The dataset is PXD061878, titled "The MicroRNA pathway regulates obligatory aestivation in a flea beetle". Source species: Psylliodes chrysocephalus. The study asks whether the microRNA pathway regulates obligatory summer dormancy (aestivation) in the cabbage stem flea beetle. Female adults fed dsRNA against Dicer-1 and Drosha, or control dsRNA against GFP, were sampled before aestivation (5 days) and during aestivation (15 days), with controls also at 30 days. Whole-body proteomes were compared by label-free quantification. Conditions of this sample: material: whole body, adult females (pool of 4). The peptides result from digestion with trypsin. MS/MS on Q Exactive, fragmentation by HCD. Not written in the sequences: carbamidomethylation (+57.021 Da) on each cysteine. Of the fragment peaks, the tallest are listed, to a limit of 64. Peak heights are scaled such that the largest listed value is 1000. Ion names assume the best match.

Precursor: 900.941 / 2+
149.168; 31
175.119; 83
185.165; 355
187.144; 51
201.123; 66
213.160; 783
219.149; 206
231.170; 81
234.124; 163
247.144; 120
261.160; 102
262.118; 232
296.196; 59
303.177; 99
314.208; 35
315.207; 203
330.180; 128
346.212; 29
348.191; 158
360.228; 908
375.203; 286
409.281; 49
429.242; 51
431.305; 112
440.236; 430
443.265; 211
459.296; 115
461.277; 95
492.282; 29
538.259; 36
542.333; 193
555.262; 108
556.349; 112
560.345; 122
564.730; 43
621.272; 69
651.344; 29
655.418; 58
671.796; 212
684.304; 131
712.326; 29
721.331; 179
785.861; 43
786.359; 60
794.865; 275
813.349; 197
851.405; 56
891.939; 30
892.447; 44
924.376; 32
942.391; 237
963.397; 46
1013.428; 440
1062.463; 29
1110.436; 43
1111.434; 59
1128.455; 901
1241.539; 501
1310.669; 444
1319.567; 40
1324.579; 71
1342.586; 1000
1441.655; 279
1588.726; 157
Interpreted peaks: [(175.119, "y1"), (303.177, "y2"), (440.236, "y3"), (555.262, "y4"), (684.304, "y5"), (813.349, "y6"), (942.391, "y7"), (1013.428, "y8"), (1128.455, "y9"), (564.730, "y9 2+"), (1241.539, "y10"), (621.272, "y10 2+"), (1342.586, "y11"), (671.796, "y11 2+"), (1441.655, "y12"), (721.331, "y12 2+"), (1588.726, "y13"), (794.865, "y13 2+"), (851.405, "y14 2+"), (213.160, "b2"), (360.228, "b3"), (459.296, "b4"), (560.345, "b5"), (924.376, "y7-H2O"), (1110.436, "y9-H2O"), (1111.434, "y9-NH3"), (1324.579, "y11-H2O"), (712.326, "y12-H2O 2+"), (785.861, "y13-H2O 2+"), (786.359, "y13-NH3 2+"), (542.333, "b5-H2O"), (655.418, "b6-H2O"), (185.165, "a2"), (891.939, "prec-H2O 2+"), (201.123, "int(VT)"), (219.149, "int(FV-CO)"), (247.144, "int(FV)"), (261.160, "int(LF)"), (296.196, "int(VTI-H2O)"), (314.208, "int(VTI)"), (330.180, "int(FVT-H2O)"), (348.191, "int(FVT)"), (461.277, "int(LFVT)"), (892.447, "prec-H2O 2+ M+1")]
Sequences that fit:
- VLFVTIDAEEEDHQR: 99%
Monoisotopic mass: 1799.8690 Da
Share of listed intensity explained: 80%
Backbone bonds with an ion: 14 of 14
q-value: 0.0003
Residues whose order the peaks leave open: none